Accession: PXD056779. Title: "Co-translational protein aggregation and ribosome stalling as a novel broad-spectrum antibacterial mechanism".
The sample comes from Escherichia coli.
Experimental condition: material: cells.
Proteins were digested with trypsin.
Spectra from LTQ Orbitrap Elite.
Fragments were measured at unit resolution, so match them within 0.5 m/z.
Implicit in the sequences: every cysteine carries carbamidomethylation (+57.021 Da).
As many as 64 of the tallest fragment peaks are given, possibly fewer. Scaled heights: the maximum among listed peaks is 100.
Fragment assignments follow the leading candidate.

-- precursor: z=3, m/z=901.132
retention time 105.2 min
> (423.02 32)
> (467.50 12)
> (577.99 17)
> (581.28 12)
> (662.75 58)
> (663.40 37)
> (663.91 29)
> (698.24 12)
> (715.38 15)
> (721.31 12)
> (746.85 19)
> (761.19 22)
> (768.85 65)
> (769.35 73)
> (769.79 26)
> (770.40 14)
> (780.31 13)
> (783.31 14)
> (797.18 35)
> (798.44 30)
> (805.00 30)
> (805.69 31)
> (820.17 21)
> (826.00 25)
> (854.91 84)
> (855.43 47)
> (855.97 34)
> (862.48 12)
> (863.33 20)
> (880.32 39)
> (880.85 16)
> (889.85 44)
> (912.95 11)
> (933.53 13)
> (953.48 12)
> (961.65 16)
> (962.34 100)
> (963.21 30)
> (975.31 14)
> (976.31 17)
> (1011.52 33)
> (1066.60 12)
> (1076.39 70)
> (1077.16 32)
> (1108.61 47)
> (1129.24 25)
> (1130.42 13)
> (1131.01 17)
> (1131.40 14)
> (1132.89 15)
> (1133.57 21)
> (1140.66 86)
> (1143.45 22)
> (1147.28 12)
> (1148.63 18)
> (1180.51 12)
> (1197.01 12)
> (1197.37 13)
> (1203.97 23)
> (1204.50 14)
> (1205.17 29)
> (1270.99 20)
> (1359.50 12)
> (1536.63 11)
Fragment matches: y6 663.40, y10 2+ 577.99, y12 2+ 662.75, y14 1536.63, y14 2+ 769.35, y16 2+ 854.91, y18 2+ 962.34, y19 2+ 1011.52, y22 2+ 1203.97, b3 423.02, b7 880.32, b6-H2O 761.19, b7-NH3 863.33, b8-H2O 975.31, b8-NH3 976.31, y20 2+ or b9-H2O 1076.39
Leading candidate: M(ox)FQQEVTITAPN(deam)GLHTRPAAQFVK, probability 80%; else M(ox)FQQEVTITAPNGLHTRPAAQ(deam)FVK, probability 5%
Positional isomers that this scan does not fully resolve.
Taxon: Escherichia coli | Precursor neutral mass: 2700.374 Da